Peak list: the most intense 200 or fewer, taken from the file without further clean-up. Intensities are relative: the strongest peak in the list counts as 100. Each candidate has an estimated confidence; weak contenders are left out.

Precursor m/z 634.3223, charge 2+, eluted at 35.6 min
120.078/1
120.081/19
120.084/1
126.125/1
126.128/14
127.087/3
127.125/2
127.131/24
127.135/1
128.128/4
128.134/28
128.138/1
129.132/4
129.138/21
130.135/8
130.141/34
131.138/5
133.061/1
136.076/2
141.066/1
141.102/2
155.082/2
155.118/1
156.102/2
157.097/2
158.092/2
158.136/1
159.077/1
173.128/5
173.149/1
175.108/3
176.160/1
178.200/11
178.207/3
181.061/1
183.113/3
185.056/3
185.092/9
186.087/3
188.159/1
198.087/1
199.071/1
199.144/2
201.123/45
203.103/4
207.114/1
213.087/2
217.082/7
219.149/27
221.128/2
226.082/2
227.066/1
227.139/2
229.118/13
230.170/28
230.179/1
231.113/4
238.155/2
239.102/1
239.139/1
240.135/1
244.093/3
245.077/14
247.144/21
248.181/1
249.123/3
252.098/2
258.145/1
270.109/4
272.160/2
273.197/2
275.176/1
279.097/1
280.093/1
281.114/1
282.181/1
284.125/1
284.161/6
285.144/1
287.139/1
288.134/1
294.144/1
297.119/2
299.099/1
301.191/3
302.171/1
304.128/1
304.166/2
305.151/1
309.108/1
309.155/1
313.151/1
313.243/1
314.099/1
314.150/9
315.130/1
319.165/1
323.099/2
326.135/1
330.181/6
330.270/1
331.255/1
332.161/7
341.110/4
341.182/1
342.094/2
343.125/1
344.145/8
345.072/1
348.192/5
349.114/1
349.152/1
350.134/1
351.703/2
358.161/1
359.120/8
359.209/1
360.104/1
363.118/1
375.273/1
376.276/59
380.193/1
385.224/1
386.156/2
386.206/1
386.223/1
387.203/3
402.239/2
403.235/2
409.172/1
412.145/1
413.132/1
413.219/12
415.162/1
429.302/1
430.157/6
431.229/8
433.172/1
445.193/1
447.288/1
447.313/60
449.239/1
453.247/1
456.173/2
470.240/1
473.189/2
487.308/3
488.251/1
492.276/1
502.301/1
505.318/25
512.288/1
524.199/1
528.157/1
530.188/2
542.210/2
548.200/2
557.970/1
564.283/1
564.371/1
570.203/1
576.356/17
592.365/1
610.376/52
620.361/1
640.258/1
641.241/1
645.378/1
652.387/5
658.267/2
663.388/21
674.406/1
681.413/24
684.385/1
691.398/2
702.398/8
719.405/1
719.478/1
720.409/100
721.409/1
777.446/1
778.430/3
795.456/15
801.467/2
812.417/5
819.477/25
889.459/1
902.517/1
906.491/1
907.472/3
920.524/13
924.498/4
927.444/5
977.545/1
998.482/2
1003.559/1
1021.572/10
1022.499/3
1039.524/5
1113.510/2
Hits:
1. DIDENAYAK(tmt), probability 99%
Mods: a TMT 6/10/11-plex tag on K9; Monoisotopic mass: 1266.6295 Da; Bond coverage: 7 of 8; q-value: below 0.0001; Source protein: 26S proteasome non-ATPase regulatory subunit 2 (Psmd2, Q8VDM4); Location: 220-228; Taxon: Mus musculus; Order not shown by the fragments: D1-I2
Peak assignments: 126.125 -> reporter ion | 126.128 -> reporter ion | 127.125 -> reporter ion | 127.131 -> reporter ion | 127.135 -> reporter ion | 128.128 -> reporter ion | 128.134 -> reporter ion | 128.138 -> reporter ion | 129.132 -> reporter ion | 129.138 -> reporter ion | 130.135 -> reporter ion | 130.141 -> reporter ion | 131.138 -> reporter ion | 136.076 -> Y immonium | 201.123 -> a2 | 229.118 -> b2 | 230.170 -> intact tag | 297.119 -> internal-ENA-H2O | 315.130 -> internal-ENA | 326.135 -> b3-H2O | 341.110 -> internal-DEN-H2O | 344.145 -> b3 | 349.152 -> internal-NAY | 358.161 -> internal-IDE | 359.120 -> internal-DEN | 376.276 -> y1 | 429.302 -> y2-H2O | 430.157 -> internal-DENA | 445.193 -> a4 | 447.313 -> y2 | 473.189 -> b4 | 570.203 -> b5-NH3 | 592.365 -> y3-H2O | 610.376 -> y3 | 640.258 -> b6-H2O | 641.241 -> b6-NH3 | 658.267 -> b6 | 681.413 -> y4 | 778.430 -> y5-NH3 | 795.456 -> y5 | 906.491 -> y6-H2O | 907.472 -> y6-NH3 | 924.498 -> y6 | 1022.499 -> y7-NH3 | 1039.524 -> y7

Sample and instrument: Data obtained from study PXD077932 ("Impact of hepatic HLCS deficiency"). Species: Mus musculus. The digest was prepared with trypsin. Fragmentation was carried out by HCD, with Orbitrap Fusion Lumos as the instrument.